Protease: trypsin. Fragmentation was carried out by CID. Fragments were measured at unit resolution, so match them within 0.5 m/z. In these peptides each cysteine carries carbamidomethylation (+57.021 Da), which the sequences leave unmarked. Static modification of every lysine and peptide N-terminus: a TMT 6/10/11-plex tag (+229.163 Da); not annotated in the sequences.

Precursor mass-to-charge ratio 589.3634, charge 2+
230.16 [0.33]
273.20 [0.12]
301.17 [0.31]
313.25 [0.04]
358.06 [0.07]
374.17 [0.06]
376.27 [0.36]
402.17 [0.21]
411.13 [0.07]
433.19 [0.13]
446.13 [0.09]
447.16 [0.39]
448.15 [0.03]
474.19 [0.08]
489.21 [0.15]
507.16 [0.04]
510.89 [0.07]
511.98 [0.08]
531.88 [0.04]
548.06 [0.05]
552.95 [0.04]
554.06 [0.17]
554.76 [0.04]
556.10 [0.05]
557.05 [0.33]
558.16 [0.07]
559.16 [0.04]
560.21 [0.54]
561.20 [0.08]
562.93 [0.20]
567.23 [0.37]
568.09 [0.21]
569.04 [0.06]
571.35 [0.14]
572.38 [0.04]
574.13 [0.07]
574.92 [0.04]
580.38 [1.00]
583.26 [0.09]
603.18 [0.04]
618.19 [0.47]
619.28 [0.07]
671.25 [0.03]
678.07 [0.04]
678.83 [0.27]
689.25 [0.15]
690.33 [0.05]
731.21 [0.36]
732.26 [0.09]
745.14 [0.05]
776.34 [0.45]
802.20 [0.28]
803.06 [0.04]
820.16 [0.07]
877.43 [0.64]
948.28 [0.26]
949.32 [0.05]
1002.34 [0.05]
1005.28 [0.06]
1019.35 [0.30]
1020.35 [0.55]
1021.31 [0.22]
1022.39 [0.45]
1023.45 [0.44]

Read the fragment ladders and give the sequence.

Precursor neutral mass is 1176.712 Da (m/z 589.3634, charge state 2+).

y series, C-terminal residue first, counted from water plus a proton (19.018):
y1 376.27: +357.25 = K(+229.16)
y2 447.16: +70.89 = A
y3 560.21: +113.05 = L/I
y4 689.25: +129.04 = E
y5 776.34: +87.09 = S
y6 877.43: +101.09 = T
MH+ exceeds the last y ion by 300.29, corresponding to A with the terminal +229.16

b series, reading in from the N-terminus, initial value a proton (1.007):
b1 301.17: +300.16 = A with the terminal +229.16
b2 402.17: +101.00 = T
b3 489.21: +87.04 = S
b4 618.19: +128.98 = E
b5 731.21: +113.02 = L/I
b6 802.20: +70.99 = A
Delta (MH+ - H2O - last b): 357.51 = K(+229.16)

The matched peptide is ATSELAK, calculated mass 1176.712 Da. Caveat: nothing in these steps tells L from I.

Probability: 0.99
Annotation: 273.20 = a1, 301.17 = b1, 358.06 = y1-H2O, 374.17 = a2, 376.27 = y1, 402.17 = b2, 447.16 = y2, 448.15 = y2 iso1, 489.21 = b3, 560.21 = y3, 561.20 = y3 iso1, 580.38 = precursor-H2O(2+), 618.19 = b4, 619.28 = b4 iso1, 671.25 = y4-H2O, 689.25 = y4, 690.33 = y4 iso1, 731.21 = b5, 732.26 = b5 iso1, 776.34 = y5, 802.20 = b6, 803.06 = b6 iso1, 877.43 = y6